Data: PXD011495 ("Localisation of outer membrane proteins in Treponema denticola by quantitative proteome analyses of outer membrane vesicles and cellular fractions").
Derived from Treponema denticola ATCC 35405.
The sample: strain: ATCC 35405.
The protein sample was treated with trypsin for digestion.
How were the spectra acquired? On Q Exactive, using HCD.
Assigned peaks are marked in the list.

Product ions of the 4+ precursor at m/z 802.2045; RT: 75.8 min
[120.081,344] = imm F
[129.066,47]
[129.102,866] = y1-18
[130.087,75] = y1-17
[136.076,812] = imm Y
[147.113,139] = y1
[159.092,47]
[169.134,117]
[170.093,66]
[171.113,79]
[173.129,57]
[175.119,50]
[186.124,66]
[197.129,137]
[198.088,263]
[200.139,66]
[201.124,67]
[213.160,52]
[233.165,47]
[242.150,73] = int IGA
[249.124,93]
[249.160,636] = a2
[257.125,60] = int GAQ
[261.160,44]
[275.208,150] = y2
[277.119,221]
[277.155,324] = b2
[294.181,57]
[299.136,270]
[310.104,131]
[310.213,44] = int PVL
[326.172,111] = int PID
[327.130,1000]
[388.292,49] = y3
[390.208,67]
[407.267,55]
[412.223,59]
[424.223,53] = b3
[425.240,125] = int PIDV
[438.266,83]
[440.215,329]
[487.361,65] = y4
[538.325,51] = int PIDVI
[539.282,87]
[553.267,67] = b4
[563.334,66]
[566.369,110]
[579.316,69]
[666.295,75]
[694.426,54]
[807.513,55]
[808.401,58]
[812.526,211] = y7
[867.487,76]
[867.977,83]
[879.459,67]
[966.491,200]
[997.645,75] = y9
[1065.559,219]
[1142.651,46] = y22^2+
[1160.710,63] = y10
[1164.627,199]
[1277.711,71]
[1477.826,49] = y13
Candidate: YLFEIGAKPVLGAIGAQSTEYGKPIDVIKK
Certainty: 0.90
Modified residues: none
Calculated monoisotopic mass: 3204.7798 Da
Mass error: +2.8 ppm
Share of listed intensity explained: 47%
Bonds covered: 12 of 29
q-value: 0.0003
From protein: Ferritin (TDE_0449, Q73QJ4)
Organism: Treponema denticola
Neutral mass: 3204.789 Da
Stretches of unproven order: Y1-L2, I5-K8, P9-Q17, S18-E20, G22-K23, P24-D26